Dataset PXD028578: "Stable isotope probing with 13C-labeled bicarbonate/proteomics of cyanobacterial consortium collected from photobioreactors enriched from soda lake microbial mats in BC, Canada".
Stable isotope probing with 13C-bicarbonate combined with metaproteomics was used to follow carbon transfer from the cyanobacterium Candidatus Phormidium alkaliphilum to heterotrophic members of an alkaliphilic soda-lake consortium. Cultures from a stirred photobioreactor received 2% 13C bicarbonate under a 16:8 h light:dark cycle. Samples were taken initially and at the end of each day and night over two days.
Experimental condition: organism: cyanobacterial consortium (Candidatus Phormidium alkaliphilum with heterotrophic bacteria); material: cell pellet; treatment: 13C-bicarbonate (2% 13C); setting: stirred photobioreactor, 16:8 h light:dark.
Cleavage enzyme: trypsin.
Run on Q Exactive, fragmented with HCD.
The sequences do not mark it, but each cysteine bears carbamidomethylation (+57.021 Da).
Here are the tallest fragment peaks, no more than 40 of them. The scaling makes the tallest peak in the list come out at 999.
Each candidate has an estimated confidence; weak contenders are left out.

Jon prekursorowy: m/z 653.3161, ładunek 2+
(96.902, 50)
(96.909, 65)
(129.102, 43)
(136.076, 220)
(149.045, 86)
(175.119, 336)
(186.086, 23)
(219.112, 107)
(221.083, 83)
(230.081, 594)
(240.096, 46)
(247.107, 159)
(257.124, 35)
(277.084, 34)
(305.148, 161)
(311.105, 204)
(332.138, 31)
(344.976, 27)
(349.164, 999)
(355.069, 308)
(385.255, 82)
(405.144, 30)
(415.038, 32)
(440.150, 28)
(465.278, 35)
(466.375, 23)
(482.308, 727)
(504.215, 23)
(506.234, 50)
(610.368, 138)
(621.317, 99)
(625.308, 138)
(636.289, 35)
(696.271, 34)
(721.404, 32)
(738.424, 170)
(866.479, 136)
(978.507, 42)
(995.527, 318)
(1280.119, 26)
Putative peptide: YM[Oxidation]EQQQPPIR - 99%
Elemental formula: C56H88N16O18S
Monoisotopic mass: 1304.6183 Da
Bond coverage: 7 of 9
Precursor neutral mass: 1304.618 Da
Peak assignments:
ion	m/z
imm(Y)	136.076
y1	175.119
b2-CH4SO	247.107
internal-QQ	257.124
internal-M[Oxidation]E	277.084
b2	311.105
y3	385.255
internal-M[Oxidation]EQ	405.144
b3	440.150
y4-NH3	465.278
y4	482.308
y5	610.368
prec-CH4SO++	621.317
b5	696.271
y6-NH3	721.404
y6	738.424
y7	866.479
y8-NH3	978.507
y8	995.527